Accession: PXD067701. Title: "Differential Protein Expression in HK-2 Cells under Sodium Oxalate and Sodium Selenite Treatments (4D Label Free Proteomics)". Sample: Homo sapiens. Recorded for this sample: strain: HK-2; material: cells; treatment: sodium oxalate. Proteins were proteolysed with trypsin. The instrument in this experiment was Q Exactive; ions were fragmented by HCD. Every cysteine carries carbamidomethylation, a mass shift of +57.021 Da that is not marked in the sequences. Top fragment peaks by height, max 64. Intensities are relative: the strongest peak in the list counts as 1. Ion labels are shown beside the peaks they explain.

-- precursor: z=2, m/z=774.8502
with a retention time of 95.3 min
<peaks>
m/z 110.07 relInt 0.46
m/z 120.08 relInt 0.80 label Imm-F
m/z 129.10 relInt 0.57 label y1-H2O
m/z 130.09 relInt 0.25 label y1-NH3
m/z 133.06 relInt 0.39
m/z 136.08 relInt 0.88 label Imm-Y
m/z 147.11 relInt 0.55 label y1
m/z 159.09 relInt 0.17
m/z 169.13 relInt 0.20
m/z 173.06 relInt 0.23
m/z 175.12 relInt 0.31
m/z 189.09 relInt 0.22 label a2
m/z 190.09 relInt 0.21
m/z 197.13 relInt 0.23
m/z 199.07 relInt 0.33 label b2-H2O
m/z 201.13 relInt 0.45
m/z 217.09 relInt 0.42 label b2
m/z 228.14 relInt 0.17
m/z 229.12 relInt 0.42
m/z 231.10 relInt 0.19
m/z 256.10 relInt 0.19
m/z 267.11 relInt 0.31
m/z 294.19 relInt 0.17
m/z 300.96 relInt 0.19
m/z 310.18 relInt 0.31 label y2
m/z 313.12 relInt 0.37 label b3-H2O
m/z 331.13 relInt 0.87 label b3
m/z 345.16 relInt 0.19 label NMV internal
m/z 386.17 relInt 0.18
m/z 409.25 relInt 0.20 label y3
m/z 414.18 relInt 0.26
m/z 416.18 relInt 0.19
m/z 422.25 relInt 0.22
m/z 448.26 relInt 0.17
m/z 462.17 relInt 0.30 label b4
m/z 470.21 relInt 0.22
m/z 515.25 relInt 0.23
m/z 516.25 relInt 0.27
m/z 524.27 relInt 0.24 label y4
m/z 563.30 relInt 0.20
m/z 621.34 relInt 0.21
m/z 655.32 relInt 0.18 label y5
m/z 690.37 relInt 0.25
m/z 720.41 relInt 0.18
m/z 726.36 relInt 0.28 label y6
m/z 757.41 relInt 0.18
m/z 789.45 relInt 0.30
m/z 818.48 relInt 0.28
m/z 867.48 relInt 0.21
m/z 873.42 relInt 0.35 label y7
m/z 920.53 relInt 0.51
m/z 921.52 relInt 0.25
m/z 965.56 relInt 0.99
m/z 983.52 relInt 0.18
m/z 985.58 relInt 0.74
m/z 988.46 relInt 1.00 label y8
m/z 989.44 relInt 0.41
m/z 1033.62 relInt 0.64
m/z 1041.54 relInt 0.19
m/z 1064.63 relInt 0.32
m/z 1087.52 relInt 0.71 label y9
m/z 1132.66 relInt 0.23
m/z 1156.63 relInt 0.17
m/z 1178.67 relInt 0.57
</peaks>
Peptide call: DTNMVDFAMDVYK
Conf.: 99%
Other candidates: none found
Mods: none; Elemental formula: C67H101N15O23S2; Calculated mass: 1547.6636 Da; Precursor error: +14.3 ppm; Intensity explained: 41%; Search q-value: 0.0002; Precursor neutral mass: 1547.686 Da; Order taken from the database: D1-T2